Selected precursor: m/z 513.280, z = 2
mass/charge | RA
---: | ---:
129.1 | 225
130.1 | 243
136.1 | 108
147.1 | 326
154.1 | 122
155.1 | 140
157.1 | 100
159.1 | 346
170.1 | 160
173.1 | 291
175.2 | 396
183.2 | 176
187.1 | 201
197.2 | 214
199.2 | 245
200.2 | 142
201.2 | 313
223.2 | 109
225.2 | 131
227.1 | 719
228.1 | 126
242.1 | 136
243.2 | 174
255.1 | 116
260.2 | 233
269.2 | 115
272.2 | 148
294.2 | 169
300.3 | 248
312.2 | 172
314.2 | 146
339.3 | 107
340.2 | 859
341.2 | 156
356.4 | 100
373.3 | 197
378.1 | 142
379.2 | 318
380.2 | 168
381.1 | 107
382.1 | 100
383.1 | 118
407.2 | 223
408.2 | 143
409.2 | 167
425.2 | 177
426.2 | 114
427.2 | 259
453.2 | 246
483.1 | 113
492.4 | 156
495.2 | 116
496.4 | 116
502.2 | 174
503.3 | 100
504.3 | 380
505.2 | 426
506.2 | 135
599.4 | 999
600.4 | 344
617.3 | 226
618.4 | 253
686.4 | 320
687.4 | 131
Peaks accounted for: 147.1 (y(1)) | 260.2 (y(2)) | 373.3 (y(3)) | 599.4 (y(5)) | 686.4 (y(6)) | 227.1 (b(2)) | 340.2 (b(3)) | 427.2 (b(4)) | 129.1 (y(1)-H2O) | 130.1 (y(1)-NH3) | 199.2 (a(2)) | 312.2 (a(3)) | 504.3 (precursor-H2O²⁺) | 600.4 (y(5)+i) | 687.4 (y(6)+i)
Top hit: (pyro)-QDLSPELLK
Certainty: 99%
Close rivals: none found
Calculated monoisotopic mass: 1024.5441 Da | Share of listed intensity explained: 40% | Bonds covered: 6 of 8 | Protein: Rab3 GTPase-activating protein non-catalytic subunit (Rab3gap2, Q8BMG7) | Organism: Mus musculus | Measured neutral mass: 1024.545 Da | Residues the ladder does not order: Q1-D2, P5-E6

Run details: The sample was taken from Mus musculus. Conditions of this sample: material: spinal cord lysate; extract: SDS-PAGE gel slice, in-gel trypsin digest. Instrument for these spectra: Orbitrap Fusion Lumos. Fragment masses are of low resolution, good to about 0.5 m/z.